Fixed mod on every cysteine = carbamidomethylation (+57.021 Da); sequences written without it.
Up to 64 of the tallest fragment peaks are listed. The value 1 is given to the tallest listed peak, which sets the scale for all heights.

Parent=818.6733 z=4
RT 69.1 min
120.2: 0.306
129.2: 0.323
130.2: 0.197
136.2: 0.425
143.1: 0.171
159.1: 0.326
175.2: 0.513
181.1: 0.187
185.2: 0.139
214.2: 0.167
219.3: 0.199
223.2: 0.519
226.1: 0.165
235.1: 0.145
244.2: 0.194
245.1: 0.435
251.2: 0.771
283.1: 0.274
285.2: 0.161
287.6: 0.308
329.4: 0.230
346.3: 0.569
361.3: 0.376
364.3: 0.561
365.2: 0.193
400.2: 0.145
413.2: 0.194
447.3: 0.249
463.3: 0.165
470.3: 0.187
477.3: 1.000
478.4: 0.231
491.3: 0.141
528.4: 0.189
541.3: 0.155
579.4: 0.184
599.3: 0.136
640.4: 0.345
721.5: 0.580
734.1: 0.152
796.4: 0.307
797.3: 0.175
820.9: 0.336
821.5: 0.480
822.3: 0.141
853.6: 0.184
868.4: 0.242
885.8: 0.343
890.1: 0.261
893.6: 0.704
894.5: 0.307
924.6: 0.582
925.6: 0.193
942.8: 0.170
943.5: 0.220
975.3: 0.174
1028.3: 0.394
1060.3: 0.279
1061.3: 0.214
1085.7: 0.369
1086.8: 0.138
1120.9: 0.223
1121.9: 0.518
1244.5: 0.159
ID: HLILPM(ox)FVADGIDEPRPINSM(ox)PGVVQHTR (near certain, 99%)
PTMs: oxidation on M6 and oxidation on M21; Chemical formula: C144H231N41O42S2; Error: -0.0 ppm; Bond coverage: 13 of 28; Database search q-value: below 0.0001; Species: Mycolicibacterium smegmatis; Order taken from the database: H1-L2, P5-M6, V8-D10, G11-I12, D13-M21, G23-V24, H27-T28
Fragment assignments:
120.2  imm(F)
175.2  y1
223.2  a2
251.2  b2
346.3  b3-H2O
361.3  b6++
364.3  b3
365.2  b3 iso1
413.2  y3
447.3  y8++
477.3  b4
478.4  b4 iso1
541.3  y4
640.4  y5
721.5  b6
796.4  y7
797.3  y7 iso1
868.4  b7
893.6  y8
894.5  y8 iso1
975.3  y17++
1060.3  y19++

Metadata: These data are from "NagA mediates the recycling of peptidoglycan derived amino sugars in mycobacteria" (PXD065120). Species of origin: Mycolicibacterium smegmatis. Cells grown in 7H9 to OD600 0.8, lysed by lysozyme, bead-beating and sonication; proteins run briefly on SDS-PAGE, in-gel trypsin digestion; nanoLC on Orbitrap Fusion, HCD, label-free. Conditions of this sample: material: whole cells; medium: Middlebrook 7H9; time: mid-exponential phase (OD600 0.8); genotype: wild type. Proteolytic enzyme: trypsin. Acquisition instrument: Orbitrap Fusion. The fragment scans are low resolution (about ±0.5 m/z).